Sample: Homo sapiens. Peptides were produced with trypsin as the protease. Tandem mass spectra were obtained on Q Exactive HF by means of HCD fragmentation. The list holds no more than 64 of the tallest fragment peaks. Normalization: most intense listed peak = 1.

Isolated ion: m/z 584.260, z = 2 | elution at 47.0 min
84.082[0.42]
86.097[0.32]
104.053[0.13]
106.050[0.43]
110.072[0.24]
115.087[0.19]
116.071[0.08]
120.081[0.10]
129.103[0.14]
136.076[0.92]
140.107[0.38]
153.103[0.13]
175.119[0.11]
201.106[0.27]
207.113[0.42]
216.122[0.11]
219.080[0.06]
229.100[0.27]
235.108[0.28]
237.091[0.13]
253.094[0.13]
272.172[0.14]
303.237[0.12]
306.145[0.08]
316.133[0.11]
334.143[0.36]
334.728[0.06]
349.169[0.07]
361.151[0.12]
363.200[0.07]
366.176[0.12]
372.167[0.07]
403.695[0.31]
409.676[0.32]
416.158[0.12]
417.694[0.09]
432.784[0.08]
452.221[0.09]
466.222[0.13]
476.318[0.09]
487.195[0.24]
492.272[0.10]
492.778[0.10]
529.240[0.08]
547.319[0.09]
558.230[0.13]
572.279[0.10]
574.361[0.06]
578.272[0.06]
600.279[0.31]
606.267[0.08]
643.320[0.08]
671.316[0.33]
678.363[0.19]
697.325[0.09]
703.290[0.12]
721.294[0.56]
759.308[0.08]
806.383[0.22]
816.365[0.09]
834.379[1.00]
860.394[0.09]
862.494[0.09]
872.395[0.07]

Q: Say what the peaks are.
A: 834.379 -> b7, 136.076 -> imm Y, 721.294 -> b6, 106.050 -> y1, 207.113 -> a2, 334.143 -> y3, 86.097 -> imm L/I, 235.108 -> b2, 201.106 -> int. PM-CO, 229.100 -> int. PM, 487.195 -> int. AYHD, 110.072 -> imm H, 806.383 -> a7, 237.091 -> y2, 253.094 -> int. HD, 466.222 -> b8++, 104.053 -> imm M, 361.151 -> b6++, 366.176 -> int. HDL, 416.158 -> int. YHD, 703.290 -> b6-H2O, 316.133 -> y3-H2O, 816.365 -> b7-H2O, 417.694 -> b7++, 529.240 -> int. YHDL, 306.145 -> b3, 606.267 -> b5, 372.167 -> int. AYH, 219.080 -> y2-H2O, 578.272 -> a5

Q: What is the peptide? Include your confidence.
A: YAAYHDLPMS
P(correct): 0.99

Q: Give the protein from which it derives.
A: Deoxyribose-phosphate aldolase (DERA, Q9Y315), residues 309 to 318.

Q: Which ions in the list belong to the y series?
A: y1, y2 and y3.